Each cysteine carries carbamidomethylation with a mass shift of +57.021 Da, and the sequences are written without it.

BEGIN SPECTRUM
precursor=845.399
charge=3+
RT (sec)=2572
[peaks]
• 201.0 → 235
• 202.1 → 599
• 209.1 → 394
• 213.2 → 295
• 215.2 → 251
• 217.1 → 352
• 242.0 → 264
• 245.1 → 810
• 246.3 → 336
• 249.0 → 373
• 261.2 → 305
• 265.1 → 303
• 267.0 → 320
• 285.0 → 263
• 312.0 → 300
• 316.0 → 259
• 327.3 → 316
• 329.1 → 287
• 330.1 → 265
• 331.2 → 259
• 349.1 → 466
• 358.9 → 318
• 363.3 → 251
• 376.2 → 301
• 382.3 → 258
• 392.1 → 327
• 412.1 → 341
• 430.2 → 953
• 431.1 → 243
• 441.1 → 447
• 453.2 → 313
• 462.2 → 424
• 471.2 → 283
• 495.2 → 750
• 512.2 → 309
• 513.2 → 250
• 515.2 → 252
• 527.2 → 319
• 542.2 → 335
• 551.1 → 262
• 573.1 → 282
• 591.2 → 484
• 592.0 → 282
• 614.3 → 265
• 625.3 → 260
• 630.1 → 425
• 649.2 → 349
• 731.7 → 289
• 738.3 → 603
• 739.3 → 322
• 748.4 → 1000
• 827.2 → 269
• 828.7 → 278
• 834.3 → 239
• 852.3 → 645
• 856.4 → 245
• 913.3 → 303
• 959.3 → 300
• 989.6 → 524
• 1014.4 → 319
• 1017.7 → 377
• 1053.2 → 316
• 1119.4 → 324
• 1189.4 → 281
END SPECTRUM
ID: YEHAEDLTLVSSAEHNFELSSR
ID confidence: 0.99
Modified residues: none
Intensity explained: 36%
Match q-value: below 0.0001
From protein: Phosphatase YwpJ (ywpJ, P94592)
Organism: Bacillus subtilis
Precursor neutral mass: 2533.175 Da
Marked peaks: 349.1 = y3; 462.2 = y4; 591.2 = y5; 738.3 = y6; 852.3 = y7; 989.6 = y8; 495.2 = y8++; 1189.4 = y10; 731.7 = y13++; 1017.7 = y18++; 1053.2 = y19++; 430.2 = b3; 630.1 = b5; 959.3 = b8; 834.3 = y7-H2O; 412.1 = b3-H2O; 265.1 = a2; 431.1 = b3 13C; 739.3 = y6 13C

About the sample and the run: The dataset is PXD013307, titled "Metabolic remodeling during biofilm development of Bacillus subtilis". Sampled organism(s): Bacillus subtilis subsp. subtilis NCIB 3610 = ATCC 6051 = DSM 10. Conditions of this sample: strain: NCIB 3610; material: pellicle biofilm cells; time: 28 h. Proteins were subjected to digestion with trypsin. MS2 fragmentation method: HCD. MS2 resolution: low (0.5 m/z tolerance).